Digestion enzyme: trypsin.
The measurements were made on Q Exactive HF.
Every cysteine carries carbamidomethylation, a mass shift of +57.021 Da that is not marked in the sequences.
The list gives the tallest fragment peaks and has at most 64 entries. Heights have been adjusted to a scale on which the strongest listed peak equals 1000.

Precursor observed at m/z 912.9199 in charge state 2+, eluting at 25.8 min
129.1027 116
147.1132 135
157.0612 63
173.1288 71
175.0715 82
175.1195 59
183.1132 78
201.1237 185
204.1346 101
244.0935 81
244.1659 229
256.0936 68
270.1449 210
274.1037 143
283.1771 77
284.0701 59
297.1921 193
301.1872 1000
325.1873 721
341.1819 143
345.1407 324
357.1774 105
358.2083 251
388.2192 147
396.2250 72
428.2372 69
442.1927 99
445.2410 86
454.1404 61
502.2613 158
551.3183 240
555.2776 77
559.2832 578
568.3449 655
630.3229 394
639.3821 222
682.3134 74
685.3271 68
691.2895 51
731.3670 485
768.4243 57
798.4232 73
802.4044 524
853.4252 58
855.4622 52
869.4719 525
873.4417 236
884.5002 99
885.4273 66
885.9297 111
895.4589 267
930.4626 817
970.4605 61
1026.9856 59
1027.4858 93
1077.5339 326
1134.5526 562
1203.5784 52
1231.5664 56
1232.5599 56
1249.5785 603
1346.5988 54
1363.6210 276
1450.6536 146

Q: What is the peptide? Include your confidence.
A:
- LSSSSNN(deam)GFGAATAGGGSPGK, probability 99%

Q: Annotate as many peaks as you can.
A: [(147.11, "y1"), (204.13, "y2"), (301.19, "y3"), (388.22, "y4"), (445.24, "y5"), (502.26, "y6"), (559.28, "y7"), (630.32, "y8"), (731.37, "y9"), (802.40, "y10"), (873.44, "y11"), (930.46, "y12"), (1077.53, "y13"), (1134.55, "y14"), (1249.58, "y15"), (1363.62, "y16"), (682.31, "y16^2+"), (1450.65, "y17"), (201.12, "b2"), (691.29, "b7"), (129.10, "y1-H2O"), (283.18, "y3-H2O"), (1231.57, "y15-H2O"), (1232.56, "y15-NH3"), (1346.60, "y16-NH3"), (183.11, "b2-H2O"), (270.14, "b3-H2O"), (357.18, "b4-H2O"), (173.13, "a2"), (157.06, "int SS-H2O"), (175.07, "int SS")]